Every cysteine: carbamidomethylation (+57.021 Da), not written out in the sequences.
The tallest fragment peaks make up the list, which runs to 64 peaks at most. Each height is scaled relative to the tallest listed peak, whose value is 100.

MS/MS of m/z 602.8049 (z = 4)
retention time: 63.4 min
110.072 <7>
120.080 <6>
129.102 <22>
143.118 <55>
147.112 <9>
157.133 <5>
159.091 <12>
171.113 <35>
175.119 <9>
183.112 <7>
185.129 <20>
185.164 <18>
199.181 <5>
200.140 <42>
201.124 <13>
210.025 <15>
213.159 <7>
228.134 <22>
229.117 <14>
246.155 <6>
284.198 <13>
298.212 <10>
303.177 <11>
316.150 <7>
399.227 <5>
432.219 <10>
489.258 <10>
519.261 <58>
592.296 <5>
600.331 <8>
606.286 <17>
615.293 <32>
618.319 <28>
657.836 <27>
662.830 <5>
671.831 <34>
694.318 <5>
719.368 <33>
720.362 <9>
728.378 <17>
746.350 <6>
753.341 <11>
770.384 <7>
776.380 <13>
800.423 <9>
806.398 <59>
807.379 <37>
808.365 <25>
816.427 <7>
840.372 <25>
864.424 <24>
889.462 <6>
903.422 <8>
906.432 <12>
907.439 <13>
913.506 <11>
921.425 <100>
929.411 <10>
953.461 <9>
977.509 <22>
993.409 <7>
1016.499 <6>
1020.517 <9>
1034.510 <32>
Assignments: 147.112 [y1 +K], 753.341 [y7], 840.372 [y8 +S], 953.461 [y9 +L], 615.293 [b12²⁺], 671.831 [b13²⁺ +I], 728.378 [b14²⁺ +L], 129.102 [y1-H2O], 776.380 [y8-CH4SO], 889.462 [y9-CH4SO], 606.286 [b12-H2O²⁺], 662.830 [b13-H2O²⁺], 719.368 [b14-H2O²⁺], 110.072 [Imm-H]
Candidate sequences:
  KTDLSSHSQTSGILLSSM[Oxidation]PSTSK - probable, 90%
Molecular formula: C99H170N28O39S
Calculated monoisotopic mass: 2407.1901 Da
Precursor error: +0.2 ppm
Bonds covered: 6 of 22
Residues whose order the peaks leave open: K1-G12, S17-S22

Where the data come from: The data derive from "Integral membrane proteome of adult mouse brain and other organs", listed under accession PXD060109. Source organism: Mus musculus. Sample conditions: genotype: wild type; material: spleen; extract: integral membrane fraction (carbonate-extracted); time: adult. The peptides come from proteins digested with trypsin.